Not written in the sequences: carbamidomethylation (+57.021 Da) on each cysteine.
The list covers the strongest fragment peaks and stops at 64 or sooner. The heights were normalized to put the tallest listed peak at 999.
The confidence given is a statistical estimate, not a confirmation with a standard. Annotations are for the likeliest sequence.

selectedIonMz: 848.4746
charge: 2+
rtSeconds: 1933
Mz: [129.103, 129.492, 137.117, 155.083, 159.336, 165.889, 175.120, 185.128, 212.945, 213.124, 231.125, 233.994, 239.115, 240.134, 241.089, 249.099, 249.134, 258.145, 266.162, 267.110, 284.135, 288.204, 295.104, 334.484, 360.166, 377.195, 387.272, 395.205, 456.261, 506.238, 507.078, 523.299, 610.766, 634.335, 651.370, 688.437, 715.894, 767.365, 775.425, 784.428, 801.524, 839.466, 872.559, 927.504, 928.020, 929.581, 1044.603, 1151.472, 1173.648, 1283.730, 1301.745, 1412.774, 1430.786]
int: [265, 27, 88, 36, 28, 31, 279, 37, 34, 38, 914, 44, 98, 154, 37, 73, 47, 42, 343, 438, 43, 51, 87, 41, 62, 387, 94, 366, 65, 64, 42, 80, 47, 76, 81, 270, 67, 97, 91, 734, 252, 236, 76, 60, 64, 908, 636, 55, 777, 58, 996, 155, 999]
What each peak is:
ion	m/z
y1+	175.120
int AI	185.128
int HE-CO	239.115
int EK-H2O	240.134
int HE-H2O	249.099
b2-NH3+	249.134
int EK	258.145
b2+	266.162
int HE	267.110
y2+	288.204
b3-H2O+	377.195
y3+	387.272
b3+	395.205
b4+	523.299
b5-H2O+	634.335
y12++	651.370
y6+	688.437
y13++	715.894
b6+	767.365
y14-H2O++	775.425
y14++	784.428
y7+	801.524
precursor-H2O++	839.466
y8+	872.559
y9+	929.581
y10+	1044.603
y11+	1173.648
y12-H2O+	1283.730
y12+	1301.745
y13-H2O+	1412.774
y13+	1430.786
Suggested sequence: KHEKEDGAISTIVLR
Confidence in the match: 99%
Modifications: none
Calculated mass: 1694.9315 Da
Intensity explained: 81%
Species: Homo sapiens
Neutral mass: 1694.935 Da

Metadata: Species of origin: Homo sapiens. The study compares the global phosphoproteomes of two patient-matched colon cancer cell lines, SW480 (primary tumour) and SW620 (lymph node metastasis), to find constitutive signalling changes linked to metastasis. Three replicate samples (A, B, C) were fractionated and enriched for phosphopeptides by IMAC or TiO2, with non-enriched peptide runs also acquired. Sample details: material: cultured colon cancer cells; method: Q Exactive LC-MS/MS. The spectra were recorded with HCD fragmentation.